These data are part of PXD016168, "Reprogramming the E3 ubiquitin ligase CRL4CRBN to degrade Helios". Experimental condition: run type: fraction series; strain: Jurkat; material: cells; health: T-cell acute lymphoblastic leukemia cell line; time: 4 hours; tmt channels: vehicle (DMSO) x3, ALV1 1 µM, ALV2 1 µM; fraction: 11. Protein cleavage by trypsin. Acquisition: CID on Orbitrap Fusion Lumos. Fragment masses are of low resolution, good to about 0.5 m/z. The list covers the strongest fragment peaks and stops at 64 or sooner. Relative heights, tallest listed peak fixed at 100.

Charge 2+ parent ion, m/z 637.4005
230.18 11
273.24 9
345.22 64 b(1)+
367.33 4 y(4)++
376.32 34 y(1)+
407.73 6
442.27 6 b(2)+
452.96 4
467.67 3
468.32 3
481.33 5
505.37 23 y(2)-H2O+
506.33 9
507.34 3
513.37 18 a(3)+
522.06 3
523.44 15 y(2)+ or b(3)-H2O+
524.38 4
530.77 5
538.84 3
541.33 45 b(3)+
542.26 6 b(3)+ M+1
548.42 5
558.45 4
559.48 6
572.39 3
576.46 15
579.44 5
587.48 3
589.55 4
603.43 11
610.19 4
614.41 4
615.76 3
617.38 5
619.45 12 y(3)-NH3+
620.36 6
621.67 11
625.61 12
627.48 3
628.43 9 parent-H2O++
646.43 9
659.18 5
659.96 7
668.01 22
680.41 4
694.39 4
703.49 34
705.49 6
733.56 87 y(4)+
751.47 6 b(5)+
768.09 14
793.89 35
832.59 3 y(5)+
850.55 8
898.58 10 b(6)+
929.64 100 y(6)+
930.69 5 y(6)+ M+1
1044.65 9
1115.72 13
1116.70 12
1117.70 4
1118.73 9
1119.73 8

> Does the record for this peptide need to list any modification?
Yes. Modification entry: a TMT 6/10/11-plex tag on the N-terminus and a TMT 6/10/11-plex tag on K7.

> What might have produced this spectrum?
* (tmt)-DPVPLFK(tmt) 98%

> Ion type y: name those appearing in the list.
y1, y4, y5 and y6.

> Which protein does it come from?
Large ribosomal subunit protein bL28m (MRPL28, Q13084), residues 222 to 228.

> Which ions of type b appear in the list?
b1, b2, b3, b5 and b6.